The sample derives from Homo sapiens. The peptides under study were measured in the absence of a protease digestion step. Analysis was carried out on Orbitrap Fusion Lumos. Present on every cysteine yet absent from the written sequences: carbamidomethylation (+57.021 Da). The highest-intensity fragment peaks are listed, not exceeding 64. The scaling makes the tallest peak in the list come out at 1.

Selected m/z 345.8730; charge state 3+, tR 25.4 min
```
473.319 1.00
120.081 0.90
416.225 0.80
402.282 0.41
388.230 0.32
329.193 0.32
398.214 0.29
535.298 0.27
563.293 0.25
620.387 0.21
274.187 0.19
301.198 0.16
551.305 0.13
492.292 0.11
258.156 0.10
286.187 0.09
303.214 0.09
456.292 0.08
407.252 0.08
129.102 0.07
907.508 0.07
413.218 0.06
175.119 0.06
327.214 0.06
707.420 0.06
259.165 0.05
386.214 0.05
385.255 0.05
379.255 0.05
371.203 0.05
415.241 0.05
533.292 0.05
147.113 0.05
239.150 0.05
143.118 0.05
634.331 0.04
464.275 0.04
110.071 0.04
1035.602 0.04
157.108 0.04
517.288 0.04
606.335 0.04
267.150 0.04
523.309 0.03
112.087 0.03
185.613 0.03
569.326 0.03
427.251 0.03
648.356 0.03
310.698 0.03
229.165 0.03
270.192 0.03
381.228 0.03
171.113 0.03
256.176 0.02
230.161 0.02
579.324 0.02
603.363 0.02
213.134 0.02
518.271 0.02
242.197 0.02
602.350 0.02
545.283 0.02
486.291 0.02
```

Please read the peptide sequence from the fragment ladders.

The precursor is at m/z 345.8730, its charge is 3+, and its neutral mass is 1034.597 Da.

The y ions, taken from the C-terminus, build up from water plus a proton (19.018):
y1 147.113: +128.095 = K
y2 303.214: +156.101 = R
y3 402.282: +99.068 = V
y4 473.319: +71.037 = A
y5 620.387: +147.068 = F
y6 707.420: +87.033 = S
Remainder from the last y ion to MH+: 328.18 = a gap (residues unknown)

b ions: N-terminus first, starting mass one proton (1.007):
b2 258.156: +257.149 = a gap consistent with E + K, or R + T
b3 329.193: +71.037 = A
b4 416.225: +87.032 = S
b5 563.293: +147.068 = F
b6 634.331: +71.038 = A
Step from the final b ion to the whole peptide (MH+ - H2O): 383.26 = a gap (residues unknown)

Combined: [gap 257.149]ASFAVRK. These steps give only the mass of each gap.

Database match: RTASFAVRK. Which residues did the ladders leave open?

The gap of 257.149 is RT, calculated 257.149.
Whole peptide: calculated 1034.599 Da, measured 1034.597.

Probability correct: 99%
Annotated peaks:
112.087  immonium R-NH3
120.081  immonium F
129.102  y1-H2O
143.118  int AV-CO
147.113  y1
171.113  int AV
230.161  a2
256.176  int VR
258.156  b2
286.187  y2-NH3
301.198  a3
303.214  y2
310.698  y5++
327.214  int AVR
329.193  b3
385.255  y3-NH3
388.230  a4
398.214  b4-H2O
402.282  y3
416.225  b4
456.292  y4-NH3
473.319  y4
535.298  a5
545.283  b5-H2O
563.293  b5
603.363  y5-NH3
606.335  a6
620.387  y5
634.331  b6
707.420  y6
1035.602  prec